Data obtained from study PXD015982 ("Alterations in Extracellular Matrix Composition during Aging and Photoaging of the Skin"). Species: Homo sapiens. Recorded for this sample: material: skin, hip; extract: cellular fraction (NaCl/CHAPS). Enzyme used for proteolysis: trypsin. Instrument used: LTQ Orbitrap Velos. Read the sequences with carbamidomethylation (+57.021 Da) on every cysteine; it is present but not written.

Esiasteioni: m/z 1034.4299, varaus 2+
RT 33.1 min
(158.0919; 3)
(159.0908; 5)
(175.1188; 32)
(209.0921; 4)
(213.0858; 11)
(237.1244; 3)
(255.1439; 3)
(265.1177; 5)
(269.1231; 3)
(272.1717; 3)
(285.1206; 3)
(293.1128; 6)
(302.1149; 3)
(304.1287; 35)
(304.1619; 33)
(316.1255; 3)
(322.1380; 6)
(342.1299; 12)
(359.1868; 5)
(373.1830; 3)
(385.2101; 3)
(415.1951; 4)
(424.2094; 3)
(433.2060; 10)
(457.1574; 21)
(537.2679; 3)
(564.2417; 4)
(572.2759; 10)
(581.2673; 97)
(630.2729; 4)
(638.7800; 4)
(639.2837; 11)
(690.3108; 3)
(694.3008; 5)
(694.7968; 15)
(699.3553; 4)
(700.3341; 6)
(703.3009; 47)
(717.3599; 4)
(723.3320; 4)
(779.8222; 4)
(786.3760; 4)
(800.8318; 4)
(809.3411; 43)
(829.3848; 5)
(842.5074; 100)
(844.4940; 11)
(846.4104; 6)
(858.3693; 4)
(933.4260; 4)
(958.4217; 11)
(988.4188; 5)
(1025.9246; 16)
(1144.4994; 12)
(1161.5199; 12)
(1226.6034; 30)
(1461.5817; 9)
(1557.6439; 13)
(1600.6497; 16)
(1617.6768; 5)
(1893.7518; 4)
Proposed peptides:
1) GTYEPDEDWEEQREER (prob. 0.99)
Explained intensity: 68% | Bond coverage: 10 of 15 | Source protein: Aquaporin-5 (AQP5, P55064) | Neutral mass: 2066.845 Da | Residues the ladder does not order: G1-Y3, P5-D6, W9-E10, Q12-R13
Peak assignments:
- 158.09: y1-NH3
- 159.09: immonium W
- 175.12: y1
- 213.09: int PD
- 237.12: int TY-CO
- 265.12: int TY
- 293.11: int YE
- 302.11: int DW
- 304.13: b3-H2O
- 304.16: y2
- 322.14: b3
- 342.13: int EPD
- 415.20: y3-H2O
- 433.21: y3
- 457.16: int PDED
- 572.28: y4-NH3
- 581.27: y8++
- 630.27: y9-NH3++
- 638.78: y9++
- 694.30: y10-H2O++
- 694.80: y10-NH3++
- 699.36: y5-H2O
- 700.33: y5-NH3
- 703.30: y10++
- 717.36: y5
- 800.83: y12-NH3++
- 809.34: y12++
- 829.38: y6-NH3
- 846.41: y6
- 958.42: y7-NH3
- 1025.92: p-NH3++
- 1144.50: y8-NH3
- 1161.52: y8
- 1600.65: y12-NH3
- 1617.68: y12
- 1893.75: b15